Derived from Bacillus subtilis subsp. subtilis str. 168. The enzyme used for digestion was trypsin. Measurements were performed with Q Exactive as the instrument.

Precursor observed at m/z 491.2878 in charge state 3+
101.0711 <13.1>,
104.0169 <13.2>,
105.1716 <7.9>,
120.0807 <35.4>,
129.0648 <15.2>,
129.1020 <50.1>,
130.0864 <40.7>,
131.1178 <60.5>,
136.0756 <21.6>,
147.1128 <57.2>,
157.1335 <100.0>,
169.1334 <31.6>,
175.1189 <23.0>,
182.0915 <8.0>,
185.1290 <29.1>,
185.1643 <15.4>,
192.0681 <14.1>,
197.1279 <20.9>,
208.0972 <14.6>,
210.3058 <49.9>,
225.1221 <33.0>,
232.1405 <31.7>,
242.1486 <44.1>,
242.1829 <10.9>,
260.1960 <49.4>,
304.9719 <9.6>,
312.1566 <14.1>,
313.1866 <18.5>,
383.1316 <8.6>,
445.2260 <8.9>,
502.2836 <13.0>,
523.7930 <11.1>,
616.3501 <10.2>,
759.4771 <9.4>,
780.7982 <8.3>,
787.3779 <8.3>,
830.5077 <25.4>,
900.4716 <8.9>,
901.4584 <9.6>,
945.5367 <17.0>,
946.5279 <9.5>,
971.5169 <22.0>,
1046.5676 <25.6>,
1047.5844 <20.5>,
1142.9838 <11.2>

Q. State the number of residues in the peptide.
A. Residue count: 13.

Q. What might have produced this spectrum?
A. IQAITDALRTELK
Match confidence: confident

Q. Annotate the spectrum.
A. imm. Q at 101.0711; y1-H2O at 129.1020; y1-NH3 at 130.0864; y1 at 147.1128; b2-NH3 at 225.1221; b2 at 242.1486; y2 at 260.1960; b3 at 313.1866; y9++ at 523.7930; y6 at 759.4771; y7 at 830.5077; y8 at 945.5367; y9 at 1046.5676

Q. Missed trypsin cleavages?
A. 1 missed, following R9.

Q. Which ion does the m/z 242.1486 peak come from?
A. m/z 242.1486 is assigned as b2, that is, the first 2 residues (IQ), charge 1+.